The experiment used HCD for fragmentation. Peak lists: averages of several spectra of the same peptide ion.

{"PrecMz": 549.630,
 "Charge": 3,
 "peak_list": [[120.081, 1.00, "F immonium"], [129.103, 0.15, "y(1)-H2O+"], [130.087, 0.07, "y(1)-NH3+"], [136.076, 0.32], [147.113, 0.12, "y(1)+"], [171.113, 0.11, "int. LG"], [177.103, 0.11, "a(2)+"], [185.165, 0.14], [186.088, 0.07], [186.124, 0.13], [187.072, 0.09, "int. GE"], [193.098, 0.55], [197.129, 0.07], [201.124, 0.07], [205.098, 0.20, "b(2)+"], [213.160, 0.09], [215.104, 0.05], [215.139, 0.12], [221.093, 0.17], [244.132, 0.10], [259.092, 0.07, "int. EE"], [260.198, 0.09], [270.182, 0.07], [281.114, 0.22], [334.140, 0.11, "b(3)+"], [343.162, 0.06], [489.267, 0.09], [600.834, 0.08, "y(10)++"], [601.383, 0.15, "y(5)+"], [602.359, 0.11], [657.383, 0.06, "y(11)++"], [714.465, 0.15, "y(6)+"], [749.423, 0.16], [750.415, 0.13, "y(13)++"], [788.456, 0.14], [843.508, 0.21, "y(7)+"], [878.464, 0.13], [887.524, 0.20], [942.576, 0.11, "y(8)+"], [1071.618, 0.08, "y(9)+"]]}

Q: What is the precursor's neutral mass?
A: 1645.868 Da, found by subtracting 1.00728 from the m/z and multiplying the difference by 3.

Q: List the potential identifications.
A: FGEIEEVELGRIQK
Reliability: firm, 99%

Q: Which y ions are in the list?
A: y1, y5, y6, y7, y8, y9, y10, y11 and y13.

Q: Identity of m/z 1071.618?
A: That's y(9)+ at m/z 1071.618, in other words the last 9 residues (EVELGRIQK), charge 1+.

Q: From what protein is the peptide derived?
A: Dihydrolipoyllysine-residue acetyltransferase component of pyruvate dehydrogenase complex (aceF, P06959), residues 397 to 410.

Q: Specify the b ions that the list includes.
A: b2 and b3.